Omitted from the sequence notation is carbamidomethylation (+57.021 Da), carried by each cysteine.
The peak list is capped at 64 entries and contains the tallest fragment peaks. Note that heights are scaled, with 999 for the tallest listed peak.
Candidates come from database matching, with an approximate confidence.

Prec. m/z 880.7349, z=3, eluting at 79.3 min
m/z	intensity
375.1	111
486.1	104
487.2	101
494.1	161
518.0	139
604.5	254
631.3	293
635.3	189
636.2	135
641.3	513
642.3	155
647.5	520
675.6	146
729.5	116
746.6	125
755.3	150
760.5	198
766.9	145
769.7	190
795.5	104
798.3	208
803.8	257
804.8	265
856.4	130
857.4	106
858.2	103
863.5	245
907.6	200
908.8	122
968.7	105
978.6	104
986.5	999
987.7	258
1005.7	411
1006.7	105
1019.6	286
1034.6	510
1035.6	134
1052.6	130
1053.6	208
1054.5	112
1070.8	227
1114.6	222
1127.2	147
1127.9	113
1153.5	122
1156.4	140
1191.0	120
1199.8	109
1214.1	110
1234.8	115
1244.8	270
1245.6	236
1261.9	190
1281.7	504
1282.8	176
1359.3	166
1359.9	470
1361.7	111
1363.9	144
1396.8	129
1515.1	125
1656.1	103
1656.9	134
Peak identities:
647.5 → y_6+
760.5 → y_7+
907.6 → y_8+
1070.8 → y_9+
1127.9 → y_10+
1281.7 → y_12+
641.3 → y_12++
1396.8 → y_13+
755.3 → y_14++
1005.7 → y_18++
631.3 → b_5+
1034.6 → b_8+
1244.8 → b_10+
1359.9 → b_11+
1052.6 → y_9-H2O+
856.4 → b_7-H2O+
1114.6 → b_9-NH3+
1035.6 → b_8+ isotope
1245.6 → b_10+ isotope
1282.8 → y_12+ isotope
Rank 1: DLCELNECPLDPGGYFIINGSEK (almost certain, 99%)
Chemical formula: C114H174N28O40S2 | Monoisotopic mass: 2639.1884 Da | Cleavages seen: 10 of 22 | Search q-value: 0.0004 | Source protein: DNA-directed RNA polymerase II subunit RPB2 (POLR2B, P30876) | Protein positions: 170-192 | Organism: Homo sapiens | Neutral mass: 2639.183 Da

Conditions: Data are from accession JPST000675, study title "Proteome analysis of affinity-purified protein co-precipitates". The sample was sourced from Homo sapiens. The sample was digested using trypsin. MS2 resolution: low (0.5 m/z tolerance).